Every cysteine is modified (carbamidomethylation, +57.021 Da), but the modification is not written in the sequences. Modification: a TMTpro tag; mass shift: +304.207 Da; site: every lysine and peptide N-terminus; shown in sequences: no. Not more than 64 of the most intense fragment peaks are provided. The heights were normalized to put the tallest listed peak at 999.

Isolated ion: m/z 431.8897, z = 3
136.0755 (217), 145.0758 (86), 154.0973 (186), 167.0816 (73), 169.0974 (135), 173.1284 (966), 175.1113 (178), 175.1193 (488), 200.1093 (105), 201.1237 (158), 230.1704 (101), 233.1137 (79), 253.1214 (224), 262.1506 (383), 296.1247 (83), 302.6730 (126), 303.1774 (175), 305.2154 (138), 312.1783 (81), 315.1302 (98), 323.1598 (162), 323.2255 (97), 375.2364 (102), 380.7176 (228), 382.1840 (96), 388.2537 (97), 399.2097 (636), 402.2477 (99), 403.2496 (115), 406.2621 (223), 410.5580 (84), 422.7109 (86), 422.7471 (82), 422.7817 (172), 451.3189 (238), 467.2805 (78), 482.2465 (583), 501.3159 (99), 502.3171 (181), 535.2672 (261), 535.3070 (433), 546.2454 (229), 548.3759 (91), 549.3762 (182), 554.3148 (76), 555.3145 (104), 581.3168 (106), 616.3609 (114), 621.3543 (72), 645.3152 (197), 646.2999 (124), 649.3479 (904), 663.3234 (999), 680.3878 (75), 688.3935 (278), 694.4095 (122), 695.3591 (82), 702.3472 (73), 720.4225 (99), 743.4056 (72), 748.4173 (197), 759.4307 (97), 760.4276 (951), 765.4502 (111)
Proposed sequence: TENVM(+15.99)HSR
Estimated confidence: almost certain, 99%
Modified residues: oxidation on M5; Monoisotopic mass: 1292.6468 Da; Intensity explained: 38%; Bonds covered: 7 of 7; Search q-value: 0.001; Protein: G protein-regulated inducer of neurite outgrowth 1 (Gprin1, Q3UNH4); Location: 206-213; Species: Mus musculus; Neutral mass: 1292.647 Da
Peak identities: b3 at 649.3479, y3 at 399.2097, y4-CH4SO at 482.2465, y1 at 175.1193, b2 at 535.3070, y2 at 262.1506, y4 at 546.2454, b1 at 406.2621, y5 at 645.3152, b4 at 748.4173, y5++ at 323.1598, intact tag at 305.2154, y5-CH4SO at 581.3168, y3++ at 200.1093, a4 at 720.4225, y3-NH3 at 382.1840, parent-CH4SO+++ at 410.5580, y6-CH4SO at 695.3591, a3 at 621.3543

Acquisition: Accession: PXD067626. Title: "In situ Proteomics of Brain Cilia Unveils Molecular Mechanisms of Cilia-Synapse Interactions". The biological material was derived from Mus musculus. Recorded for this sample: extract: streptavidin-enriched biotinylated proteins; fraction: fraction 4. Cleaved with trypsin. Frag. method: HCD.